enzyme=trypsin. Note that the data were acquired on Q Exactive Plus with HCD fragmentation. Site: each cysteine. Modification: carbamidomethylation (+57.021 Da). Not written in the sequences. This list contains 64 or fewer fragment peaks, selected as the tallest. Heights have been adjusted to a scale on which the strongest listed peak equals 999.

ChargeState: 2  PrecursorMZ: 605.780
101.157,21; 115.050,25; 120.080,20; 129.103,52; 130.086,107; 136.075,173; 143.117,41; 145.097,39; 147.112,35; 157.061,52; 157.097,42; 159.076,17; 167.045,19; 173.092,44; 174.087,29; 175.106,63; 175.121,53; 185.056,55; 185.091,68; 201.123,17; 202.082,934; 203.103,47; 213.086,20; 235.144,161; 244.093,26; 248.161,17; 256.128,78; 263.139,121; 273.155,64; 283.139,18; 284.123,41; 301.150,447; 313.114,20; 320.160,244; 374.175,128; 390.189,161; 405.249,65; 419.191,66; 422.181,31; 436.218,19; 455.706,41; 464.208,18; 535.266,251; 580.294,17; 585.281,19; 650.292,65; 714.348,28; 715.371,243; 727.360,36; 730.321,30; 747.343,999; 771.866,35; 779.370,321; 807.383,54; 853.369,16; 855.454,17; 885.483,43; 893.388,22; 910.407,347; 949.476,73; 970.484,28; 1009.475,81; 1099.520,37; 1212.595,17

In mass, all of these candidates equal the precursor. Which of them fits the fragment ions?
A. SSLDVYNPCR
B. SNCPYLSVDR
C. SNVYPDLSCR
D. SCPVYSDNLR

Candidate C, SNVYPDLSCR. For the b and y ions, the match counts are 2 for A, 3 for B, 11 for C and 1 for D.

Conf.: high
Assigned peaks: Imm-Y 136.075, a2 174.087, y1 175.121, b2-NH3 185.056, internal PD-CO 185.091, internal LS 201.123, b2 202.082, internal PD 213.086, internal VY-CO 235.144, internal VY 263.139, a3 273.155, b3-H2O 283.139, b3-NH3 284.123, b3 301.150, y6 2+ 374.175, y3 422.181, y7 2+ 455.706, y4 535.266, y5 650.292, y6-NH3 730.321, y6 747.343, y7-NH3 893.388, y7 910.407, y8 1009.475
Looks chimeric with: TTADGSALEDKFSTGSTK (3+, m/z 605.96): y1 147.112, b2 203.103, y2 248.161, y6 580.294, y7 727.360, y8 855.454, y9 970.484, y10 1099.520